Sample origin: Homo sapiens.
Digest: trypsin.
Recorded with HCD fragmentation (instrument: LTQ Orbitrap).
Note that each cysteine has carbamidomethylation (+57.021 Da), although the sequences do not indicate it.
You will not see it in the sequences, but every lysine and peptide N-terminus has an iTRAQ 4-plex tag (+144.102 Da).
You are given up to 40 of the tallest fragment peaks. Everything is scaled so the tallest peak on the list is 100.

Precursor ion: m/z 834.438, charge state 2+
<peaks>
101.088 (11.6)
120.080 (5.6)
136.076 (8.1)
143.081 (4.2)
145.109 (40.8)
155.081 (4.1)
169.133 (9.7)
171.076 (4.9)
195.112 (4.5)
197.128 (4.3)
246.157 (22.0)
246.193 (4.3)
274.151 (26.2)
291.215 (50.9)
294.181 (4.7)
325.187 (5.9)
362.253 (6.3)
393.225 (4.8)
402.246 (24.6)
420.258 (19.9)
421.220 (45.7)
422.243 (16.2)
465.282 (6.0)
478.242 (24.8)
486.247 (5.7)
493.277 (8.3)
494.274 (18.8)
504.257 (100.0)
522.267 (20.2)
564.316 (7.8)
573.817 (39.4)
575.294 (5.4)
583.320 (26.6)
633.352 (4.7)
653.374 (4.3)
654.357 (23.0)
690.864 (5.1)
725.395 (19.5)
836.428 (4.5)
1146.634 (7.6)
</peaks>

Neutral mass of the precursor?
That works out to 1666.861 Da: (m/z − 1.00728) × 2.

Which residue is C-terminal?
Lysine (K)

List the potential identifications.
EFTPPVQAAYQ[Deamidated]K
Reliability: 90%
Alternatives: -

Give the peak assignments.
y1 = 291.215; y2 = 420.258; y3 = 583.320; y4 = 654.357; y5 = 725.395; y9 = 1146.634; y9++ = 573.817; b1 = 274.151; b2 = 421.220; b3 = 522.267; y2-H2O = 402.246; y6-NH3 = 836.428; b3-H2O = 504.257; a1 = 246.157; a2 = 393.225; a3 = 494.274; int. AA = 143.081; int. PV-CO = 169.133; int. PP = 195.112; int. PV = 197.128; int. PPV = 294.181; int. PVQ = 325.187; int. PPVQ = 422.243; int. PPVQA = 493.277; int. PPVQAA = 564.316; F immonium = 120.080; Y immonium = 136.076; intact tag = 145.109

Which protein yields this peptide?
Hemoglobin subunit beta (HBB, P68871), residues 122 to 133.

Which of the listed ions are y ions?
y1, y2, y3, y4, y5 and y9.

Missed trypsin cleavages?
There are none.